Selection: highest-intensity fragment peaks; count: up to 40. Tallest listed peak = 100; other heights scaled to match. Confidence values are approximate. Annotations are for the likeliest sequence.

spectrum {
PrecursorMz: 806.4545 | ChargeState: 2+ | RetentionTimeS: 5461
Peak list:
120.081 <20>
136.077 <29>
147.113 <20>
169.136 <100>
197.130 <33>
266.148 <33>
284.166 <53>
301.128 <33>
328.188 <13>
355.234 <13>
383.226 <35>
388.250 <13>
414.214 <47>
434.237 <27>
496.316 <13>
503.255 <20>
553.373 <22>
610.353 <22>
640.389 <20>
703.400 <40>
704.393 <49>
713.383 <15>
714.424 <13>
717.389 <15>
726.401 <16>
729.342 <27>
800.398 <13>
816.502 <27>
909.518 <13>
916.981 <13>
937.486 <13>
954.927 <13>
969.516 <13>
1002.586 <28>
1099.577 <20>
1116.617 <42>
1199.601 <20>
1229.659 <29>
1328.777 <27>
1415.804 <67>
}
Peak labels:
147.113: y1
388.250: y3
703.400: y6
1116.617: y9
1328.777: y11
1415.804: y12
197.130: b2
383.226: b4
496.316: b5
610.353: b6
909.518: b8
1099.577: y9-NH3
266.148: b3-H2O
169.136: a2
355.234: a4
301.128: internal NW
414.214: internal LNW
Shortlist:
* PVSVLNWLLSDLQK - 99%
Mods: none
Molecular formula: C75H122N18O21
Calculated monoisotopic mass: 1610.9032 Da
Intensity explained: 53%
Cleavages seen: 8 of 13
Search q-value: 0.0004
Observed mass: 1610.894 Da
Peptide ends: one end was not made by the enzyme
Order taken from the database: P1-V2, W7-L8, L9-D11, L12-Q13

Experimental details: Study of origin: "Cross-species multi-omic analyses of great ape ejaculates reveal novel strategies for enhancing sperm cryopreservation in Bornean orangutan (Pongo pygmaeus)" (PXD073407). Species in the dataset: Pan troglodytes and Pongo pygmaeus. Conditions of this sample: material: sperm cells. Proteolytic enzyme: trypsin. For these measurements the instrument was Orbitrap Fusion.